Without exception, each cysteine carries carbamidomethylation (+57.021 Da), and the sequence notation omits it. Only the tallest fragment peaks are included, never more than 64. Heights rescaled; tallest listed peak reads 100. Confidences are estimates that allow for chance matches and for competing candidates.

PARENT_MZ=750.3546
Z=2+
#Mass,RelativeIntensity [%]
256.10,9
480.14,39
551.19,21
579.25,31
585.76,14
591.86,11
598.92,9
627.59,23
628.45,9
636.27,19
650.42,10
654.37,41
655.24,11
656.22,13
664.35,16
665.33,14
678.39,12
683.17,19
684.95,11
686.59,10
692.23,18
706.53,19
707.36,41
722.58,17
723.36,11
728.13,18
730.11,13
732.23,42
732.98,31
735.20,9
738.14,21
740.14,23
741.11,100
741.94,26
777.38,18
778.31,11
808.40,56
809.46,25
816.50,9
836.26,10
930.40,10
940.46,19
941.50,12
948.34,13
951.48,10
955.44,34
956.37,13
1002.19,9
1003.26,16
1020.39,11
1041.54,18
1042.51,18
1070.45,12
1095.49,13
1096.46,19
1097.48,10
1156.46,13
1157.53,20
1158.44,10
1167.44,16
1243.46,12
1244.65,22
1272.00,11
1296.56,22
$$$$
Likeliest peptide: LDSNDFTGAVFEGK, 0.99
Mods: none; Chemical formula: C66H98N16O24; Precursor mass error: +0.4 ppm; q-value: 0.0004; Protein's organism: Ceratopteris richardii; Stretches of unproven order: L1-D2, S3-N4, G13-K14
What each peak is: 480.14 -> y4; 579.25 -> y5; 636.27 -> y12++; 650.42 -> y6; 692.23 -> b6; 707.36 -> y7; 741.11 -> precursor-H2O++; 808.40 -> y8; 809.46 -> y8 13C; 955.44 -> y9; 956.37 -> y9 13C; 1020.39 -> b10; 1070.45 -> y10; 1167.44 -> b11; 1296.56 -> b12

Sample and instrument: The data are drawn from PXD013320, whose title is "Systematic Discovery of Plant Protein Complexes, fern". Sample source (organism): Ceratopteris richardii. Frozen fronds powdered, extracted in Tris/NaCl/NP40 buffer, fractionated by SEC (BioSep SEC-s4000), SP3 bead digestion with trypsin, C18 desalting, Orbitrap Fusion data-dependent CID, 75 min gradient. Sample details: run type: fraction series; material: frond extract; extract: native extract, size exclusion chromatography. Protease for the digest: trypsin. Which instrument? Orbitrap Fusion. Fragment tolerance: 0.5 m/z.